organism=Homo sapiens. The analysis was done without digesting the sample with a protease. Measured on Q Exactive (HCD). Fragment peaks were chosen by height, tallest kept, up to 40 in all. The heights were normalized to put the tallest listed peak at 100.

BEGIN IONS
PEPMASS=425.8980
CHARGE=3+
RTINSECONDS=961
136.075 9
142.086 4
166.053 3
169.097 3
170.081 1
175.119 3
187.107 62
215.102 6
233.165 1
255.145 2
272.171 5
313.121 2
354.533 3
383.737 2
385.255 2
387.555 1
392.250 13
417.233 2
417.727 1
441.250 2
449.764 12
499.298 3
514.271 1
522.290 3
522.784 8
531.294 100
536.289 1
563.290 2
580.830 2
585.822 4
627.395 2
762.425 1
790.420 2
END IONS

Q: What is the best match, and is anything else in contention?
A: DVYDRKNIPR
Confidence: 0.99
Alternatives: none close

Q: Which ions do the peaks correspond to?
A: 136.08 = imm. Y | 175.12 = y1 | 187.11 = a2 | 215.10 = b2 | 255.15 = y2-NH3 | 272.17 = y2 | 354.53 = y8 3+ | 383.74 = y6-NH3 2+ | 385.26 = y3 | 387.56 = y9 3+ | 392.25 = y6 2+ | 441.25 = y7-NH3 2+ | 449.76 = y7 2+ | 499.30 = y4 | 514.27 = internal-DRKN | 522.29 = y8-H2O 2+ | 522.78 = y8-NH3 2+ | 531.29 = y8 2+ | 563.29 = internal-YDRK | 580.83 = y9 2+ | 627.40 = y5